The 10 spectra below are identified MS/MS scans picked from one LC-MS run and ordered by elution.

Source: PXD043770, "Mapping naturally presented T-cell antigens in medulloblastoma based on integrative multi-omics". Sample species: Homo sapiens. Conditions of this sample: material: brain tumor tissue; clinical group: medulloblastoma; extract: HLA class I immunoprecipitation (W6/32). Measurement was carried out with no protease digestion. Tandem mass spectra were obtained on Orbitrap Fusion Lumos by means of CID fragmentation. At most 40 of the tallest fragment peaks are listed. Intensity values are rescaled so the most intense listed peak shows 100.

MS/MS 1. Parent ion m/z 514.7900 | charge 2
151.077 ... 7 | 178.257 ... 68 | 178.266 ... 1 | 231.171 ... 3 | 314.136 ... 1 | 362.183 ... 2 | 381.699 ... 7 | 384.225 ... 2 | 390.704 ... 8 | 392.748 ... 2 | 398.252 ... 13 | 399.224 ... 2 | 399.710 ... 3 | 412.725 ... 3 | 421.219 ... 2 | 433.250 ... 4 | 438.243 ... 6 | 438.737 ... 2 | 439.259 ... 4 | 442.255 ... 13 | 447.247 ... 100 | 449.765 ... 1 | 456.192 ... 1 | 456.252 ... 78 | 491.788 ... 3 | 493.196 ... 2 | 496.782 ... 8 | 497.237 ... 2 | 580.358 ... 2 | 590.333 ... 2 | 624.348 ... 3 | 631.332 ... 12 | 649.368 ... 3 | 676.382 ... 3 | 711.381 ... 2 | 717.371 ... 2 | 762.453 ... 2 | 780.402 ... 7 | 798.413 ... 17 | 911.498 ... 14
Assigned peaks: y_2 231.17, y_6 631.33, b_3 398.25, b_5 624.35, b_6 711.38, b_7 798.41, b_7++ 399.71, b_8 911.50, b_8++ 456.25, b_7-H2O 780.40, b_7-H2O++ 390.70, b_8-H2O++ 447.25, int PES 314.14
Potential peptides:
1. RQLPESSLV: 99%
Matched intensity: 62%

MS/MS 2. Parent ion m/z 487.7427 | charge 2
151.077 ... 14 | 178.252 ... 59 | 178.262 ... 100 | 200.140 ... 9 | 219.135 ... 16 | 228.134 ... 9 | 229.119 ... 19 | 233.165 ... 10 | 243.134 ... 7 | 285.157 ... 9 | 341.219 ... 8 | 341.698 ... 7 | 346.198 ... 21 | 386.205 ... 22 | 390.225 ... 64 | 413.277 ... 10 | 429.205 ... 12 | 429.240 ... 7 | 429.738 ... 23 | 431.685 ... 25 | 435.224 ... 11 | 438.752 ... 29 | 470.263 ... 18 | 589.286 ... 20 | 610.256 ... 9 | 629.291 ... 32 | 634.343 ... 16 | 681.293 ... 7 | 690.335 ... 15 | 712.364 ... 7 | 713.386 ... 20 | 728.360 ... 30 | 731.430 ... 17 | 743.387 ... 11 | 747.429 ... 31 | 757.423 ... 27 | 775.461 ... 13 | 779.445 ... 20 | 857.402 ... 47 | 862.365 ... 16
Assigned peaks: y_3 346.20, y_5 589.29, y_6 690.34, b_3 285.16, b_4 386.21, b_6 629.29, b_7 728.36, b_8 857.40, y_2-H2O 229.12
Potential peptides:
1. GQVTDQVEV: 99%
Matched intensity: 25%

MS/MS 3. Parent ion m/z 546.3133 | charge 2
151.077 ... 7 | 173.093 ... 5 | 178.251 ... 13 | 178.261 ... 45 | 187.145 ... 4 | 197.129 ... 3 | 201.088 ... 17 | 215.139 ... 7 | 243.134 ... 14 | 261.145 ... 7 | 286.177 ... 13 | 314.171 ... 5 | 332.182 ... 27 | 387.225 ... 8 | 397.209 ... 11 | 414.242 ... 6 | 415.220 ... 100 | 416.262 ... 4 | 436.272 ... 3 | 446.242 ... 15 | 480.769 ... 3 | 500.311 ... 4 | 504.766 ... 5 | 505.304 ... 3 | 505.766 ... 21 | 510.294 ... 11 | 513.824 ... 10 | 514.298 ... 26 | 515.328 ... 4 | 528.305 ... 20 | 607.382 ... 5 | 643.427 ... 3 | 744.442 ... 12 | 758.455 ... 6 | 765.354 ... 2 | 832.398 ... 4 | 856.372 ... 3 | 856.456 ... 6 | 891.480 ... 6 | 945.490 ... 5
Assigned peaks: y_3 416.26, y_4 515.33, y_5 643.43, y_6 758.46, y_7++ 436.27, b_8++ 480.77, y_2-NH3 243.13
Potential peptides:
1. GYIDKVRQL: 90%
Matched intensity: 8%
Likely interfering peptide: SLM[Oxidation]HSFILK [z=2] - y_5 607.38, y_6 744.44, y_7 891.48, b_8 945.49

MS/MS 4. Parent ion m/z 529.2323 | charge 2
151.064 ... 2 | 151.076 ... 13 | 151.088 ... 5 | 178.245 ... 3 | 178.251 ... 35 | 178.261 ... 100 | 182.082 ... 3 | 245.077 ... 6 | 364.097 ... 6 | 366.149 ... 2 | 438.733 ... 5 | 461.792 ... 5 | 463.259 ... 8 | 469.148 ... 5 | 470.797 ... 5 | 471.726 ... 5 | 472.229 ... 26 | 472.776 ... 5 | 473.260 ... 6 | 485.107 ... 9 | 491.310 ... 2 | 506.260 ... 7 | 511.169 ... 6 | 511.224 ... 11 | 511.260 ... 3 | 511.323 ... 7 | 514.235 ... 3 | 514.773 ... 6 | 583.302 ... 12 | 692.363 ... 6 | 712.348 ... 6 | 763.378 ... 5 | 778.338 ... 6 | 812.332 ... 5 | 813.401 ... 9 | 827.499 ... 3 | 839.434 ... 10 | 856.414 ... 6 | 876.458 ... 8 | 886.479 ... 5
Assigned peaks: y_4 583.30, y_5 712.35, y_6 813.40, y_7++ 471.73, b_2 245.08, b_6 778.34
Potential peptides:
1. DETEFRNF: 90%
Matched intensity: 11%

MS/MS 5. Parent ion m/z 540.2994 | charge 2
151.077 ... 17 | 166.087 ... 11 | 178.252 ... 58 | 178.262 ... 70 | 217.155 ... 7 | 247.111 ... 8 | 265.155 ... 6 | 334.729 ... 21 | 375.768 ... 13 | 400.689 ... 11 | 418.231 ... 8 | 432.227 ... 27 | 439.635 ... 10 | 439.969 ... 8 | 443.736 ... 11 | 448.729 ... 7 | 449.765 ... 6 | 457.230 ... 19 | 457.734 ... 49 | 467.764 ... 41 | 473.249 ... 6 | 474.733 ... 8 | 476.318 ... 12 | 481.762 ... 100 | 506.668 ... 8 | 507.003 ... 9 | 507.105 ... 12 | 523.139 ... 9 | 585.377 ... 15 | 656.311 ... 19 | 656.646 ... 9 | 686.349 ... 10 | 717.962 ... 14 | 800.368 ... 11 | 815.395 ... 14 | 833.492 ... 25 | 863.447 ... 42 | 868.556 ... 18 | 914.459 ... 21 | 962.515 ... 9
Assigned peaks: y_2 217.16, y_8 833.49, b_2 247.11, b_8 863.45, b_8++ 432.23, b_9 962.52, b_9++ 481.76, b_9-NH3++ 473.25
Potential peptides:
1. VM[Oxidation]FGGKQVVV: 90%
Matched intensity: 29%

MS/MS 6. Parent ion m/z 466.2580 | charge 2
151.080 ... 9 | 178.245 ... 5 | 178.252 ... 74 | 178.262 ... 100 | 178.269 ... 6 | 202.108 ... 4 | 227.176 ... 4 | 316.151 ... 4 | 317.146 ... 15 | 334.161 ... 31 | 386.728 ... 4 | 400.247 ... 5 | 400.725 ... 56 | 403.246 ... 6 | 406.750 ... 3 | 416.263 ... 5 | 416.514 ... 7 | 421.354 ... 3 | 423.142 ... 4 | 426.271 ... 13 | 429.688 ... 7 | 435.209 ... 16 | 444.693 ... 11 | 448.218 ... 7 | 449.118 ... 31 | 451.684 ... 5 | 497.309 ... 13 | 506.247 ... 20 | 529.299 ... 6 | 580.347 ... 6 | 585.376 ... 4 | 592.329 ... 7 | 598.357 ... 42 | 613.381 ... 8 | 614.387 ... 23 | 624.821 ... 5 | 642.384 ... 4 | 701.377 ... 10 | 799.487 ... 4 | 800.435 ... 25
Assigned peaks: y_3 334.16, y_4 435.21, y_5 506.25, b_2 227.18, b_4 426.27, b_5 497.31, b_6 598.36, y_3-H2O 316.15, b_6-H2O 580.35
Potential peptides:
1. ILAQATSDL: 99%
Matched intensity: 24%

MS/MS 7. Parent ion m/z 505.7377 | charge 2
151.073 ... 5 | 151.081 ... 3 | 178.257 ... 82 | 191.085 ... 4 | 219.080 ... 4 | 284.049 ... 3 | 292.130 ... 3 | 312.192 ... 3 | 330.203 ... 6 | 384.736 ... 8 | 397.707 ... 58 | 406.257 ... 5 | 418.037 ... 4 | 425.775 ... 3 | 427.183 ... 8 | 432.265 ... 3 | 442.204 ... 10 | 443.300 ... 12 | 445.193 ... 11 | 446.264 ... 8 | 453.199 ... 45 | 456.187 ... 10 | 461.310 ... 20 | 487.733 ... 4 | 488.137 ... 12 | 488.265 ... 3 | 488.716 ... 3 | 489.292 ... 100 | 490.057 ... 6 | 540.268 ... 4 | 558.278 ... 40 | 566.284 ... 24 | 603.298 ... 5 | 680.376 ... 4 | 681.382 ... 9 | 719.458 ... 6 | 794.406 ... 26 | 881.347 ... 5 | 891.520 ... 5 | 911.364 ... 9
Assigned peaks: y_4 453.20, y_5 566.28, b_4 445.19, b_5 558.28, b_4-H2O 427.18, b_5-H2O 540.27
Potential peptides:
1. DETVLPSSY: 90%
Matched intensity: 23%

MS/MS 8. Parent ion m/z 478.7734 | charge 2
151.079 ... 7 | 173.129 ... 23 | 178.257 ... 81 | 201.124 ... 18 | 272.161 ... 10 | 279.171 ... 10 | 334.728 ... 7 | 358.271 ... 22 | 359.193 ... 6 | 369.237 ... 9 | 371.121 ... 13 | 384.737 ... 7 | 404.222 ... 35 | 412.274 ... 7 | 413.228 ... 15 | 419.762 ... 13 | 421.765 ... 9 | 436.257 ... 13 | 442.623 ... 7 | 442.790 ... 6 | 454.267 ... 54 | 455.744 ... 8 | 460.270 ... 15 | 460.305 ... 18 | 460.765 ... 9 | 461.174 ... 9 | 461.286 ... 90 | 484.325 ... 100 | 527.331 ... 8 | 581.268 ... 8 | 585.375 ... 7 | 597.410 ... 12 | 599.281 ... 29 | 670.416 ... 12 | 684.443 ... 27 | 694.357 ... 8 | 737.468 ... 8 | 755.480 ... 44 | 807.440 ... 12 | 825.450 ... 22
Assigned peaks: y_3 358.27, y_6 670.42, b_6 599.28, b_8 825.45, b_6-H2O 581.27, b_7-H2O 694.36, b_8-H2O 807.44
Potential peptides:
1. GQTPSQLLI: 90%
Matched intensity: 14%

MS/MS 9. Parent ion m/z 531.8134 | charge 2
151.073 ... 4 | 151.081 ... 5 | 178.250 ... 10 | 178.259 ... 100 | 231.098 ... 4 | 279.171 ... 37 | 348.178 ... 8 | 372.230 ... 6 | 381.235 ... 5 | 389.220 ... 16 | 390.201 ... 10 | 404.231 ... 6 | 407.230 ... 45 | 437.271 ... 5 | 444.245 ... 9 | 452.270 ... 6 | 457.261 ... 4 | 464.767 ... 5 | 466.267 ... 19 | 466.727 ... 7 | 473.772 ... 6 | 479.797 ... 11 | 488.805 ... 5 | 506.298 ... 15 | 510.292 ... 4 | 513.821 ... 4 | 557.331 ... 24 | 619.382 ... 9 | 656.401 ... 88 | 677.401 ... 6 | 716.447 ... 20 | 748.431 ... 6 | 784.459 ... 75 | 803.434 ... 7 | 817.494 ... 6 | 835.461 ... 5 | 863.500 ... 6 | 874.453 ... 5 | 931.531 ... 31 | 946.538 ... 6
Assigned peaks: y_2 279.17, y_3 407.23, y_4 506.30, y_5 619.38, y_6 748.43, y_7 835.46, b_4 444.25, b_5 557.33, b_6 656.40, b_7 784.46, b_8 931.53, b_8++ 466.27, y_3-H2O 389.22, y_3-NH3 390.20, b_8-H2O++ 457.26
Potential peptides:
1. KVSELVQFL: 90%
2. KVTDLVQFL: 10%
The fragments do not clearly separate these candidates.
Matched intensity: 61%
Likely interfering peptide: SLFRVITEV [z=2] - y_3 348.18, b_6 716.45, b_7 817.49, y_7 863.50, b_8 946.54

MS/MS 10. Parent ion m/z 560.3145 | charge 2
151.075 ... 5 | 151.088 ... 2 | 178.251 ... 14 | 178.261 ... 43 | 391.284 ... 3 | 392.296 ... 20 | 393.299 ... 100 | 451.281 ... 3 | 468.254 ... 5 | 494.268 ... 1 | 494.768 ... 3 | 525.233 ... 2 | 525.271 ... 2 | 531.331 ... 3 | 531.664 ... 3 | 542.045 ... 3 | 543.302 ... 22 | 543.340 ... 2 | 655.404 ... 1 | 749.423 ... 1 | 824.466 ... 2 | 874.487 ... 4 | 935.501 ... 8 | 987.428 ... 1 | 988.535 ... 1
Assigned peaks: y_6 749.42, y_7 935.50, y_7++ 468.25, b_7 874.49, b_8 988.54, b_8++ 494.77
Potential peptides:
1. ALWDKLFNL: 90%
Matched intensity: 9%